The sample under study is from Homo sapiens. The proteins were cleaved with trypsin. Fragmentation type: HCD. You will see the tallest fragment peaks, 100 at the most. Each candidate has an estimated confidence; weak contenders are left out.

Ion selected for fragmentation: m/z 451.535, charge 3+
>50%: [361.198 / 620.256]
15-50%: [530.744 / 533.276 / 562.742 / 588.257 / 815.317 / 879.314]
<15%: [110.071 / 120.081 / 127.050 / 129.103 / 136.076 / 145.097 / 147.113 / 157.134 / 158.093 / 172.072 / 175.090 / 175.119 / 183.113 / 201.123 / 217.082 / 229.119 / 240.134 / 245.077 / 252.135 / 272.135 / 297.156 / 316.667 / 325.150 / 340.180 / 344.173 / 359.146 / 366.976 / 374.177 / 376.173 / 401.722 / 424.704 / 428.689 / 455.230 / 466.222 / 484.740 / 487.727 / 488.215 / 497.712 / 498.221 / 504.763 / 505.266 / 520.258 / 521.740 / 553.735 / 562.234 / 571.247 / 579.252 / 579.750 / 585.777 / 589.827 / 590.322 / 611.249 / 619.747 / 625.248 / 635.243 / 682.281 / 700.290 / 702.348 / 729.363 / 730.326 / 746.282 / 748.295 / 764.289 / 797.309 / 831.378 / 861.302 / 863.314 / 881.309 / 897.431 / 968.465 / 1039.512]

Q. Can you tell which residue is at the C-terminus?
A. Arginine, written R.

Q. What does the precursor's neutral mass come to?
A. Neutral mass: 1351.583 Da; formula: (m/z − 1.00728) × 3.

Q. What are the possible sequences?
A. LDEM(ox)TDRDWR, 99%

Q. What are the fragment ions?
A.
158.093,y1-NH3
175.119,y1
201.123,a2
217.082,TD internal
229.119,b2
245.077,DE internal
272.135,DR internal
316.667,y4^2
344.173,y2-NH3
361.198,y2
374.177,y5^2
424.704,y6^2
466.222,y7-CH4SO^2
498.221,y7^2
530.744,y8-CH4SO^2
553.735,y8-H2O^2
562.742,y8^2
588.257,y9-CH4SO^2
611.249,y9-H2O^2
620.256,y9^2
730.326,y5-NH3
831.378,y6-NH3